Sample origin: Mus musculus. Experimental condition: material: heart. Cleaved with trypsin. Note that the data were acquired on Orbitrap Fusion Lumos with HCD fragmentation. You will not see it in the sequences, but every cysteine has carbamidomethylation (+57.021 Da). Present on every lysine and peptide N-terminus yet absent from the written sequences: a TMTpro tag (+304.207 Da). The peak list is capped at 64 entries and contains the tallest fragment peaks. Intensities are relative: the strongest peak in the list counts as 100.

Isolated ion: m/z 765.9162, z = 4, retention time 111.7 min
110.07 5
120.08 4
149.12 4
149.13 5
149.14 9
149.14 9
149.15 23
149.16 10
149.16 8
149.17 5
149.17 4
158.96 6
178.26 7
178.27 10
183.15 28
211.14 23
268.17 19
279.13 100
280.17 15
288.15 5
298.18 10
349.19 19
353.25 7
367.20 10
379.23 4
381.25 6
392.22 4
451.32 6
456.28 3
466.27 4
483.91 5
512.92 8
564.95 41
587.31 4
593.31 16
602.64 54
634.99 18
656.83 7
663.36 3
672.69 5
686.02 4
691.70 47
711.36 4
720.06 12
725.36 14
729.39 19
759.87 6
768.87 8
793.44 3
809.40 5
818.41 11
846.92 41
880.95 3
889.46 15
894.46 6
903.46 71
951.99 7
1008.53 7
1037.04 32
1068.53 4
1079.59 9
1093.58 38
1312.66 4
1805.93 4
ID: YRGEEEPFHSVGLPIGLPLSSVIPY
Match confidence: 99%
Modified residues: only the fixed ones; Elemental formula: C137[13C]7H219N31[15N]2O40; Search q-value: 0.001; Source protein: Myomesin 2 (Myom2, Q14BI5); Position in protein: 249-273; Neutral mass: 3059.636 Da
Peak labels:
- 110.07: immonium H
- 120.08: immonium F
- 183.15: int LP-CO
- 211.14: int LP
- 268.17: int GLP
- 279.13: y2
- 280.17: int PLS-H2O
- 288.15: int LSS
- 298.18: int PLS
- 381.25: int GLPI
- 392.22: y3
- 483.91: b9+++
- 512.92: b10+++
- 564.95: b12+++
- 602.64: b13+++
- 634.99: b14+++
- 656.83: b8++
- 672.69: b15+++
- 691.70: b16+++
- 725.36: b9++
- 729.39: b17+++
- 759.87: b10-H2O++
- 768.87: b10++
- 809.40: b11-H2O++
- 818.41: b11++
- 846.92: b12++
- 894.46: b13-H2O++
- 903.46: b13++
- 951.99: b14++
- 1008.53: b15++
- 1037.04: b16++
- 1068.53: b6
- 1093.58: b17++
- 1312.66: b8
- 1805.93: b13